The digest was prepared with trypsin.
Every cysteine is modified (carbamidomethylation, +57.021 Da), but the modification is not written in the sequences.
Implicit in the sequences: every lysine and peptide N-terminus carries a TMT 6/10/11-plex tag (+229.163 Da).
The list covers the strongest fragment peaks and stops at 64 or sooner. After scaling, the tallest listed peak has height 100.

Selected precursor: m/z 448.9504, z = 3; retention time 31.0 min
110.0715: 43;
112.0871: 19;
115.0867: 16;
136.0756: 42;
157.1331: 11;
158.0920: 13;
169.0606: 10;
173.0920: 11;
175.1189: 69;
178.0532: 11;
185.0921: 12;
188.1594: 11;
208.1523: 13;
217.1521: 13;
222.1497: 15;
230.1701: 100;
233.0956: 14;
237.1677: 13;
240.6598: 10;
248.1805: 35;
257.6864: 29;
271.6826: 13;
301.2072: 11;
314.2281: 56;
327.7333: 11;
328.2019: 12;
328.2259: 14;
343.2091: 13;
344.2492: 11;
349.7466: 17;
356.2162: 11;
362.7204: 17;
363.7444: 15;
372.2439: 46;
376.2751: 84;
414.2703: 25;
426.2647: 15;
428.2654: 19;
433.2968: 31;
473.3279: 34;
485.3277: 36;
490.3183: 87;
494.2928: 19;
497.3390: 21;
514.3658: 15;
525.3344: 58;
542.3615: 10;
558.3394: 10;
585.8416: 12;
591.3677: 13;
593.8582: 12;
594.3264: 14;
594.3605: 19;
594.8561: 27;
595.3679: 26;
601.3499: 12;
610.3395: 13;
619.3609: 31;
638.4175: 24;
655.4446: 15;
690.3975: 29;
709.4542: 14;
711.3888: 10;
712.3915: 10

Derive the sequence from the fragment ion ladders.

The precursor appears at m/z 448.9504 with charge 3+; its neutral mass is 1343.829 Da.

y ions: C-terminus first, starting mass water plus a proton (19.018):
y1 376.2751: +357.2573 = K(+229.16)
y2 433.2968: +57.0217 = G
y3 490.3183: +57.0215 = G
y4 619.3609: +129.0426 = E
y5 690.3975: +71.0366 = A
Mass difference, last y ion to MH+: 654.44 = a stretch that the mass alone does not identify

b ladder, read from the N-terminal end, beginning with a proton (1.007):
b(n) 542.3615: +541.3542 = possibly R + R, after taking off the terminal +229.16
b(n) 655.4446: +113.0831 = L/I

Result: [541.3542]LAEGGK, incomplete where a mass is shown. Each L may be isoleucine.

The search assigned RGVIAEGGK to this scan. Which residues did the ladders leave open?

[+229.1629]-RGV accounts for the 541.3542 gap (calc. 541.354).
Peptide mass: 1343.829 Da (calculated).

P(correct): 99%
Peak assignments: 112.09 [immonium R-NH3], 217.15 [y2^2], 222.15 [b2^2], 230.17 [cleaved tag], 271.68 [b3^2], 328.23 [b4^2], 363.74 [b5^2], 376.28 [y1], 426.26 [b2-NH3], 428.27 [b6^2], 433.30 [y2], 490.32 [y3], 514.37 [a3], 525.33 [b3-NH3], 542.36 [b3], 601.35 [y4-H2O], 619.36 [y4], 638.42 [b4-NH3], 655.44 [b4], 690.40 [y5], 709.45 [b5-NH3]